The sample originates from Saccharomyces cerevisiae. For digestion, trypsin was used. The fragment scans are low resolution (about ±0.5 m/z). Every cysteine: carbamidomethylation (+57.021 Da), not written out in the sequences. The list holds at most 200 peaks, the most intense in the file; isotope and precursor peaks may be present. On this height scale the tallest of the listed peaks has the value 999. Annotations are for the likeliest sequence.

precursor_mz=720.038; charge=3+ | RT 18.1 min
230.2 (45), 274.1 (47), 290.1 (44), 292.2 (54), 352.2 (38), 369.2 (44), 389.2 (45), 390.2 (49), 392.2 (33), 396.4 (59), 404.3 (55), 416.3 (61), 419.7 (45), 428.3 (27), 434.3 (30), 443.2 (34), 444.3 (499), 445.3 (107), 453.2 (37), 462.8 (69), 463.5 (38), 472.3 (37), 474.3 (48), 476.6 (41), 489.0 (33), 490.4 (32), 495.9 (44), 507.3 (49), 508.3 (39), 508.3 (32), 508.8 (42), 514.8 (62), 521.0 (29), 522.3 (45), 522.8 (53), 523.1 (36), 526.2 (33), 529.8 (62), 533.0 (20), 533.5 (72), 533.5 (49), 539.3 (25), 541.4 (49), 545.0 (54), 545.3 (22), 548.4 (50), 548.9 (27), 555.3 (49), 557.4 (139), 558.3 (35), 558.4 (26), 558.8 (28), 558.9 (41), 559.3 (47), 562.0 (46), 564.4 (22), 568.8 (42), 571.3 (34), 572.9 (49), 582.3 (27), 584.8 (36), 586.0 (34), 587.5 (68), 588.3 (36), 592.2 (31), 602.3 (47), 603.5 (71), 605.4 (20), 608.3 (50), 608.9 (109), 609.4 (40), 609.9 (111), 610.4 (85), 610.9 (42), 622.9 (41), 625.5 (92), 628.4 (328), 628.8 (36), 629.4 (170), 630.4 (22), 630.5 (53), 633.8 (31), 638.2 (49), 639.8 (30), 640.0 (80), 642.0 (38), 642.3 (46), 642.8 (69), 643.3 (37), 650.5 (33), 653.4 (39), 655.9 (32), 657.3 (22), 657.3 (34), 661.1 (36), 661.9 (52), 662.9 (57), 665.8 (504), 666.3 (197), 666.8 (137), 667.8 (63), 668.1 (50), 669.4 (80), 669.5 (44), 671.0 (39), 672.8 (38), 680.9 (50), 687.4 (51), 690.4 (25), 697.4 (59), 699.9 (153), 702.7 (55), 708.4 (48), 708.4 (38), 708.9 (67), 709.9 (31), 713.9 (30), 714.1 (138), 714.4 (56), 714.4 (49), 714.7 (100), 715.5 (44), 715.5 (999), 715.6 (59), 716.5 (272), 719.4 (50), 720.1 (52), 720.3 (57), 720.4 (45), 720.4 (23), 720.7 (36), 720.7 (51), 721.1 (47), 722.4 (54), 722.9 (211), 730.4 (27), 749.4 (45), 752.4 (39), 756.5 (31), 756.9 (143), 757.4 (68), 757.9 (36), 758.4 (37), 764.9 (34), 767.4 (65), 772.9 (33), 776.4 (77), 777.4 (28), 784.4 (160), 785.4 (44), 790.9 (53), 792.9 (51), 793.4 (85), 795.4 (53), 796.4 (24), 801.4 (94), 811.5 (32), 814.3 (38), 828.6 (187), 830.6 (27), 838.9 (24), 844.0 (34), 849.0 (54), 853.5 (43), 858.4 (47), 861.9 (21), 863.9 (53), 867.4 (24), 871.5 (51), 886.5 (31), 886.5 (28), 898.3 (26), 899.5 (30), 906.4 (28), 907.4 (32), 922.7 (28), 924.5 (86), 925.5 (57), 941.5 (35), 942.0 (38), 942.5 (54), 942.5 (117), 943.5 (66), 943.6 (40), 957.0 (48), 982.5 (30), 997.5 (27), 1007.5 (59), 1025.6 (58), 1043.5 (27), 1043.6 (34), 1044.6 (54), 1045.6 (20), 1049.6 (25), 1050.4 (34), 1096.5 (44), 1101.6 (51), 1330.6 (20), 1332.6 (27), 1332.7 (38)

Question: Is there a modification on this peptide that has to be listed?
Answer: None to report.

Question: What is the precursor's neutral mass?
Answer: Computed: 2157.092 Da. Method: (m/z − 1.00728) × 3.

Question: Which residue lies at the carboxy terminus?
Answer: Residue: lysine (K).

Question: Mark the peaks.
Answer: 443.2 b4 | 444.3 y4 | 445.3 y4+i | 557.4 y5 | 610.4 y6-H2O | 628.4 y6 | 665.8 b13²⁺ | 669.4 b6 | 715.5 y7 | 756.9 b15-H2O²⁺ | 784.4 b7 | 785.4 b7+i | 801.4 b16²⁺ | 828.6 y8 | 871.5 b8 | 924.5 b9-H2O | 925.5 b9-H2O+i | 942.5 b9 | 1043.6 b10 | 1330.6 b13

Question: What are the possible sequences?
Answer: FASHLIDSATGDDISALPVTK [99%]